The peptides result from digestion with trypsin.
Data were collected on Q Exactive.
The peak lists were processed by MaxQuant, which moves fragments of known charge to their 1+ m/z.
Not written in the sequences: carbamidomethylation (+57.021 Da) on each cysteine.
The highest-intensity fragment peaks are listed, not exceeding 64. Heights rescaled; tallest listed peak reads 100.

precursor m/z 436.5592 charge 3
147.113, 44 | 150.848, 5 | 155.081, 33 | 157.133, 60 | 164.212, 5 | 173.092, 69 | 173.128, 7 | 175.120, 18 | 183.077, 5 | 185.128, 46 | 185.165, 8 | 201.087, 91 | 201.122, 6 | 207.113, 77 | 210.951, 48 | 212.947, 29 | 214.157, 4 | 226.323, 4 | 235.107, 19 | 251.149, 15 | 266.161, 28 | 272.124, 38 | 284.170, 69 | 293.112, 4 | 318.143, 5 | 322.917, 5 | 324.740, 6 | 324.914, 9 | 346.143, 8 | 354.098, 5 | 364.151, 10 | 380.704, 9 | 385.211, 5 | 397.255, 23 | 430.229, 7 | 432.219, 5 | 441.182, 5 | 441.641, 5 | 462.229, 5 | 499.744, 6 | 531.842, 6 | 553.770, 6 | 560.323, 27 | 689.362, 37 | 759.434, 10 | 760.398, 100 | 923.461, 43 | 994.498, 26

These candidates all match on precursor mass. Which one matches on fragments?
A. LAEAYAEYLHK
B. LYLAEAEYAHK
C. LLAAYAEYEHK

Answer: A (LAEAYAEYLHK).

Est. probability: 0.99
Peaks accounted for: 147.113 (y1), 157.133 (a2), 173.092 (internal AE-CO), 183.077 (internal AE-H2O), 185.128 (b2), 201.087 (internal AE), 207.113 (internal AY-CO), 235.107 (internal AY), 251.149 (internal LH), 266.161 (y2-H2O), 272.124 (internal AEA), 284.170 (y2), 293.112 (internal EY), 364.151 (internal EAY), 380.704 (y6++), 385.211 (b4), 397.255 (y3), 560.323 (y4), 689.362 (y5), 760.398 (y6), 923.461 (y7), 994.498 (y8)